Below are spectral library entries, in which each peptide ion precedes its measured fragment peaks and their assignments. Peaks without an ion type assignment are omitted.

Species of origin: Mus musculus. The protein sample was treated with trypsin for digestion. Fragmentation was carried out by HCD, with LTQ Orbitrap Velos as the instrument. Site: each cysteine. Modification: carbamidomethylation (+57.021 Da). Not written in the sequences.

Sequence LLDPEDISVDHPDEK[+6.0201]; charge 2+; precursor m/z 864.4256
102.06/6.7 [imm. E]
110.07/9.9 [imm. H]
153.13/8.3 [y1]
199.11/12.5 [internal PE-CO]
199.18/93.3 [a2]
201.12/10.2 [internal IS]
213.09/14.2 [internal DP]
227.10/21.1 [internal PE]
227.18/39.6 [b2]
229.12/7.9 [internal LD]
264.17/14.6 [y2-H2O]
282.18/32.4 [y2]
324.19/7.4 [b3-H2O]
342.13/93.0 [internal DPE]
342.20/43.8 [b3]
397.20/7.9 [y3]
439.20/9.2 [internal SVDH]
455.21/14.3 [internal LDPE]
457.16/40.4 [internal DPED]
494.25/100.0 [y4]
613.30/29.1 [y5-H2O]
631.32/50.1 [y5]
684.82/10.6 [y12-H2O^2]
693.83/99.2 [y12^2]
746.34/28.6 [y6]
751.34/13.4 [y13^2]
932.45/80.4 [y8]
1045.52/24.9 [y9]
1160.54/27.0 [y10]
1386.64/48.7 [y12]
1501.69/12.9 [y13]
Conf.: 99%

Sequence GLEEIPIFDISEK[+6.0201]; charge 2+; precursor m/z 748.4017
102.06/11.7 [imm. E]
120.08/6.2 [imm. F]
143.12/42.5 [a2]
171.11/44.8 [b2]
183.15/8.2 [internal IP-CO]
211.14/7.8 [internal IP]
241.08/12.8 [internal EE-H2O]
259.09/32.7 [internal EE]
300.16/12.9 [b3]
369.21/11.3 [y3]
429.20/34.1 [b4]
473.24/24.4 [internal PIFD]
482.29/7.9 [y4]
597.32/11.8 [y5]
954.52/100.0 [y8]
Conf.: 99%